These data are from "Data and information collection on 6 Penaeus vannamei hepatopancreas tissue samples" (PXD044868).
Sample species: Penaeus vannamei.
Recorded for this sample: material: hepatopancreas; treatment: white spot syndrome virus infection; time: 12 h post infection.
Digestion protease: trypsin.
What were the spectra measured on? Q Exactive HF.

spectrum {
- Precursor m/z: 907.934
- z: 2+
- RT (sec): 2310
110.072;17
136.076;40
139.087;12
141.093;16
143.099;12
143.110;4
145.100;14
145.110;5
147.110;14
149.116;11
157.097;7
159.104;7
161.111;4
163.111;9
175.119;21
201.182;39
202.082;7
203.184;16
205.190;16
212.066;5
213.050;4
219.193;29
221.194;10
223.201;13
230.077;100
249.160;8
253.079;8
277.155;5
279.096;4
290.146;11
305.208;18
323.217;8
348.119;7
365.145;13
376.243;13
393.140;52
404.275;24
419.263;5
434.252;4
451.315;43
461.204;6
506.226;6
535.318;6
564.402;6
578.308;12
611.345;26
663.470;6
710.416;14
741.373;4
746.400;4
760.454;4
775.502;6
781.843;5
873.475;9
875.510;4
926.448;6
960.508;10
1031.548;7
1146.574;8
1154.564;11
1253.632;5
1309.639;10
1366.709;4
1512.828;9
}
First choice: DNYIYDASYVC(+57.02)K(+304.21) [high, 99%]
Formula: C74[13C]7H119N18[15N]O26S
Calculated monoisotopic mass: 1813.8500 Da
Share of listed intensity explained: 44%
Protein: Uncharacterized protein (C7M84_024342, A0A3R7QXX3)
Organism: Penaeus vannamei
Precursor neutral mass: 1813.853 Da
Order not fixed by the main ion series: D1-N2
Annotation: y1 +K(+304.21) (451.32), y2 +C(+57.02) (611.35), y3 +V (710.42), y4 +Y (873.48), y5 +S (960.51), y6 +A (1031.55), y7 +D (1146.57), y8 +Y (1309.64), b2 +DN (230.08), b3 +Y (393.14), b4 +I (506.23), b2-18 (212.07), b2-17 (213.05), a2 (202.08), a3 (365.15), int. YI-28 (249.16), int. YI (277.16), int. YD (279.10), imm. Y (136.08)